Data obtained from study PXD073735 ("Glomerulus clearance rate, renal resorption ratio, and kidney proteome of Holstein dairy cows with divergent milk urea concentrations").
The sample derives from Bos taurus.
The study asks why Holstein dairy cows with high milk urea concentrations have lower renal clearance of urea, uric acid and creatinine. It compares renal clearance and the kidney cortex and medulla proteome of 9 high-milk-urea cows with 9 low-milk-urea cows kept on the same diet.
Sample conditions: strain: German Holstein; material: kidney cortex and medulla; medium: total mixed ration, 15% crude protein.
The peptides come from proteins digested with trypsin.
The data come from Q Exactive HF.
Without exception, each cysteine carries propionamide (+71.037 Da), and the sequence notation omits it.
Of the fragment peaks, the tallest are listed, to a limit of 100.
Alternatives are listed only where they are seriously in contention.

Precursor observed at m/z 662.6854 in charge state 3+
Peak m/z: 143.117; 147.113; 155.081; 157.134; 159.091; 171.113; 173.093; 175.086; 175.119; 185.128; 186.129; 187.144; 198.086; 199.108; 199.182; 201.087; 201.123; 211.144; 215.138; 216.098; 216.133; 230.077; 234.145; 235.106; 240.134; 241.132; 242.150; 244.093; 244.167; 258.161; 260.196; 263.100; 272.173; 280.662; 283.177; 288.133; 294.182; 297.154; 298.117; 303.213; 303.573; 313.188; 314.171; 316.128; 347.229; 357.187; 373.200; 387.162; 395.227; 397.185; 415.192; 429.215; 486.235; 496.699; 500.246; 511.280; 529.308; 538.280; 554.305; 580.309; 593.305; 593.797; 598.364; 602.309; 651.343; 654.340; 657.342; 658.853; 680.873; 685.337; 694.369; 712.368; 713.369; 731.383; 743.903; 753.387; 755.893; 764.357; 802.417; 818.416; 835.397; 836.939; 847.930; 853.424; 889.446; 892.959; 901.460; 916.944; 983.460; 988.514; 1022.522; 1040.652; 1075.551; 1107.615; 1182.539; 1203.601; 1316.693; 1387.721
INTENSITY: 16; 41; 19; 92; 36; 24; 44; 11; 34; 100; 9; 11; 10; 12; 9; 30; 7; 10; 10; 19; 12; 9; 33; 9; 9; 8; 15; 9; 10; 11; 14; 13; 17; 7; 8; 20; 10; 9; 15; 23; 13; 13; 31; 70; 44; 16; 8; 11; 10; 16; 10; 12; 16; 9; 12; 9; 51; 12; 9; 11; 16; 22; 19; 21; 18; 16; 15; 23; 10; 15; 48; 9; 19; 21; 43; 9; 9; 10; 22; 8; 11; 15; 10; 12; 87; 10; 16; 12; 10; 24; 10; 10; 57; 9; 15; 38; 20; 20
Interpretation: LAEWVAIQSVSAW(ox)PEKR [highly likely, 90%]
Molecular formula: C91H140N24O26
Error: -1.4 ppm
Backbone bonds with an ion: 14 of 16
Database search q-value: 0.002
Protein: Cytosolic non-specific dipeptidase (CNDP2, Q3ZC84)
Protein positions: 22-38
Species: Bos taurus
Precursor neutral mass: 1985.034 Da
Residues whose order the peaks leave open: L1-A2, P14-E15
Marked peaks: [(143.12, "internal VA-CO"), (157.13, "a2"), (159.09, "Imm-W"), (171.11, "internal VA"), (173.09, "internal AE-CO"), (175.12, "y1"), (185.13, "b2"), (186.13, "b2 iso1"), (198.09, "internal QS-H2O"), (201.09, "internal AE"), (216.10, "internal QS"), (242.15, "internal IQ"), (288.13, "internal EW-CO"), (298.12, "internal EW-H2O"), (303.21, "y2"), (313.19, "internal AIQ"), (314.17, "b3"), (316.13, "internal EW"), (357.19, "y5-H2O++"), (387.16, "internal AEW"), (486.24, "internal AEWV"), (500.25, "b4"), (529.31, "y4"), (538.28, "y9++"), (593.31, "y10-H2O++"), (593.80, "y10-NH3++"), (602.31, "y10++"), (658.85, "y11++"), (694.37, "y12++"), (713.37, "y5-H2O"), (731.38, "y5"), (743.90, "y13++"), (802.42, "y6"), (836.94, "y14++"), (889.45, "y7"), (892.96, "y15-NH3++"), (901.46, "y15++"), (988.51, "y8"), (1075.55, "y9"), (1203.60, "y10"), (1316.69, "y11"), (1387.72, "y12")]